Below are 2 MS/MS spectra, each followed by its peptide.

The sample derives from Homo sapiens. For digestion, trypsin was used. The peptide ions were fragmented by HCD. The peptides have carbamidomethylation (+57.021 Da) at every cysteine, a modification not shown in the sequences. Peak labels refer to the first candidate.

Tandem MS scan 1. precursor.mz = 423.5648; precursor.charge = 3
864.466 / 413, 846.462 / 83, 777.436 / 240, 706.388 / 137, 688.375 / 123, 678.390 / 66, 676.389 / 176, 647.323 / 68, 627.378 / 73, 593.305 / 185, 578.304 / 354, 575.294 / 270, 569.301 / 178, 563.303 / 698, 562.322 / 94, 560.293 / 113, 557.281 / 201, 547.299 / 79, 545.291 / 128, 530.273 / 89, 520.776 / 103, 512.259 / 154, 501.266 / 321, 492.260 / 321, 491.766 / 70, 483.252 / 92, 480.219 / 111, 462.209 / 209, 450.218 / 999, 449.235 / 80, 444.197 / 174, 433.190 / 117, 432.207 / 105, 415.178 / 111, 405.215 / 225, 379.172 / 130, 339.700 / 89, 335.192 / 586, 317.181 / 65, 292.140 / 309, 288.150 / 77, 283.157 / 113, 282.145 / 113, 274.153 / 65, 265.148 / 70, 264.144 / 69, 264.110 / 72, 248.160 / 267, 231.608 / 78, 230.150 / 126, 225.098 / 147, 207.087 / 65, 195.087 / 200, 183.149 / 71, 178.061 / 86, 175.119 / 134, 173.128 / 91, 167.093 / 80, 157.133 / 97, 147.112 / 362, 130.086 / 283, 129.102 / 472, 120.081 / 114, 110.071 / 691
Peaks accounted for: 450.218 is y4 | 563.303 is y5 | 110.071 is H immonium | 335.192 is y3 | 129.102 is y1-18 | 864.466 is y8 | 147.112 is y1 | 578.304 is y11^2 | 501.266 is y9^2 | 492.260 is b5 | 292.140 is int(PGH) | 130.086 is y1-17 | 575.294 is b6-18 | 248.160 is y2 | 777.436 is y7 | 195.087 is int(GH) | 593.305 is b6 | 569.301 is y11-18^2 | 676.389 is y6 | 225.098 is int(HS) | 706.388 is b7 | 379.172 is int(PGHS) | 545.291 is y5-18 | 230.150 is y2-18 | 688.375 is b7-18 | 433.190 is y4-17 | 480.219 is int(PGHST) | 432.207 is y4-18 | 520.776 is y10-18^2 | 846.462 is y8-18 | 167.093 is int(GH-28) | 288.150 is b6-18^2 | 183.149 is a2 | 678.390 is a7 | 207.087 is int(HS-18) | 317.181 is y3-18
Peptide: LPGHSTILN(deam)STK (prob. 0.99)
Formula: C55H93N15O19; Calculated mass: 1267.6772 Da; Share of listed intensity explained: 75%

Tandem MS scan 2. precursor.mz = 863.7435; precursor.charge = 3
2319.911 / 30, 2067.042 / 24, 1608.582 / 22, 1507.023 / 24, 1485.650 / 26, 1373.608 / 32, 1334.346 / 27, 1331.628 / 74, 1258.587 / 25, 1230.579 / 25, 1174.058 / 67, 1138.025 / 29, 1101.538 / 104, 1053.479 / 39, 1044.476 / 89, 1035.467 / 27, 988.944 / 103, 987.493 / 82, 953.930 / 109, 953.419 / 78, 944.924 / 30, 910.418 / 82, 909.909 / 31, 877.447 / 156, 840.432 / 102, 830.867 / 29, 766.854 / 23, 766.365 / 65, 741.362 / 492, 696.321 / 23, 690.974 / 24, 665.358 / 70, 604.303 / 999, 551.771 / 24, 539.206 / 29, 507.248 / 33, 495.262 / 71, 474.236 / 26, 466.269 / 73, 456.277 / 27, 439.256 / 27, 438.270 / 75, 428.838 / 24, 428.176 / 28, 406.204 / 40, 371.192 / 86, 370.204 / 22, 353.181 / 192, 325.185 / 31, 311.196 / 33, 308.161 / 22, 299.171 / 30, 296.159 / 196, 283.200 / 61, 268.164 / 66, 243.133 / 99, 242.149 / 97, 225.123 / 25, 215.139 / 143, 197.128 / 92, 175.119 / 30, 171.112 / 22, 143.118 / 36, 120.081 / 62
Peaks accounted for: 604.303 is y6 | 741.362 is y7 | 296.159 is b3-18 | 353.181 is b4-18 | 215.139 is a2 | 1101.538 is y10 | 988.944 is y19^2 | 840.432 is y8 | 243.133 is b2 | 242.149 is int(LQ) | 1044.476 is y20-17^2 | 371.192 is b4 | 987.493 is y9 | 910.418 is y17^2 13C | 953.419 is y18^2 | 1331.628 is y12 | 466.269 is b5-18 | 665.358 is b7-18 | 766.365 is y14^2 | 120.081 is F immonium | 406.204 is y4 | 143.118 is int(GL-28) | 507.248 is y5 | 909.909 is y17^2 | 944.924 is y18-17^2 | 299.171 is int(GLQ) | 175.119 is y1 | 830.867 is y15^2 | 1138.025 is y22^2 | 1230.579 is y11 | 225.123 is b2-18 | 171.112 is int(GL) | 370.204 is int(AGLQ)
Peptide: ELAGLQASGTEAETENFVHPTGSSR via the M+1 peak (prob. 0.90)
Formula: C108H170N32O42; Calculated mass: 2587.2150 Da; Share of listed intensity explained: 74%